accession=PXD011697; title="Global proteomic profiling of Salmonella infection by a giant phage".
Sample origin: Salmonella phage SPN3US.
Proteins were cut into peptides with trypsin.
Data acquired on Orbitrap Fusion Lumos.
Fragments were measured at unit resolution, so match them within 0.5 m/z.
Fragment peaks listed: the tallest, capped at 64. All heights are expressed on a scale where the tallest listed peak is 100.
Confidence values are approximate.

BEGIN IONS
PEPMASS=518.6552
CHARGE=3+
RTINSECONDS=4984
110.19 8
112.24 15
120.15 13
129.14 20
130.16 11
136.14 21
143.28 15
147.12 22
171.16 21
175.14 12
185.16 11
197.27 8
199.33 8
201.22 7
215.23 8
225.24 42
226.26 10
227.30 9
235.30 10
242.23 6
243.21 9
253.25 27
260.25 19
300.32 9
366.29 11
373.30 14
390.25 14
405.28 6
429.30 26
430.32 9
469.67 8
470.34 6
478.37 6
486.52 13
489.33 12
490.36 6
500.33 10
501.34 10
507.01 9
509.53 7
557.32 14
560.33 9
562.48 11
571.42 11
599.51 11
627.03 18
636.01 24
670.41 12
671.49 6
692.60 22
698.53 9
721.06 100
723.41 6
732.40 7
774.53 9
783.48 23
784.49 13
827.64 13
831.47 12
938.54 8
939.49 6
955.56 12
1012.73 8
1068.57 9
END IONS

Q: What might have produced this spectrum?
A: {"LGLEEGKEVLILLK": "confident"}

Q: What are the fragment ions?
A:
129.14,y1-H2O
147.12,y1
171.16,b2
242.23,y2-H2O
243.21,y2-NH3
260.25,y2
300.32,y5++ or b6++
373.30,y3
405.28,y7-H2O++
486.52,y4
507.01,y9++
571.42,y10++
599.51,y5
627.03,y11-H2O++
636.01,y11++
692.60,y12++
698.53,y6
721.06,y13++
827.64,y7
938.54,b9-NH3
955.56,b9
1012.73,y9
1068.57,b10

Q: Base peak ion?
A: That's y13++ at m/z 721.06, in other words the last 13 residues (GLEEGKEVLILLK), charge 2+.

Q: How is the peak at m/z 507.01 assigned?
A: The peak at m/z 507.01 is y9++: the last 9 residues (GKEVLILLK), charge 2+.

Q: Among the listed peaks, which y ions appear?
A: y1, y2, y3, y4, y5, y6, y7, y9, y10, y11, y12 and y13.